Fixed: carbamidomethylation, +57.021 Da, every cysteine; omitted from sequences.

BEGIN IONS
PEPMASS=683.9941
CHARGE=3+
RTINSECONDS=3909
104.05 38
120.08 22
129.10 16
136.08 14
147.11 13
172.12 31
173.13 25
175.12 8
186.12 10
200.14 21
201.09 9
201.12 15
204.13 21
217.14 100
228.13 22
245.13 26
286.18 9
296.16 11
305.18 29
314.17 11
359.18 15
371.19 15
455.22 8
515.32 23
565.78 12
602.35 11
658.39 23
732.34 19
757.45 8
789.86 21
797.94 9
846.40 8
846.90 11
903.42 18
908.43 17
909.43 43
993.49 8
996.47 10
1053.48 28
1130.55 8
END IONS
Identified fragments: 104.05 M immonium, 120.08 F immonium, 129.10 y1-H2O, 147.11 y1, 186.12 y2-H2O, 200.14 internal-LN-CO, 201.12 y4-NH3^2, 204.13 y2, 217.14 a2, 228.13 internal-LN, 245.13 b2, 305.18 y3, 359.18 b3, 515.32 y5, 565.78 y10^2, 602.35 y6, 732.34 y13^2, 789.86 y14^2, 846.40 y15^2, 846.90 y15^2+i, 903.42 y16^2, 993.49 y9, 1130.55 y10
Possible identities:
1) MLNIDFGEHDEFSPLTGK [high, 99%]
Modified residues: none
Intensity explained: 64%
Bonds covered: 11 of 17
From protein: Glucosidase 2 subunit beta (LOC116287952, A0A6P8HD93)
Neutral mass: 2048.960 Da

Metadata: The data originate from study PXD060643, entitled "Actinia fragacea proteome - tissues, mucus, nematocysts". The sample is from Actinia fragacea. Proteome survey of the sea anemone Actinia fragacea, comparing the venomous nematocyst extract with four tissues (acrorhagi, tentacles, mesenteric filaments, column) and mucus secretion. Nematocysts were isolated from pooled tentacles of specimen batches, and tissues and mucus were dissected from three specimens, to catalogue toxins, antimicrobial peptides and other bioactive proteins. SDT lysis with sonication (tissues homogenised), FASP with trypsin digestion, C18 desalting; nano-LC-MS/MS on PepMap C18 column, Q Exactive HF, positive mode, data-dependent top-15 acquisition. Recorded for this sample: extract: SDT buffer protein extract, trypsin digest. The sample was digested using trypsin. Run on Q Exactive HF, fragmented with HCD.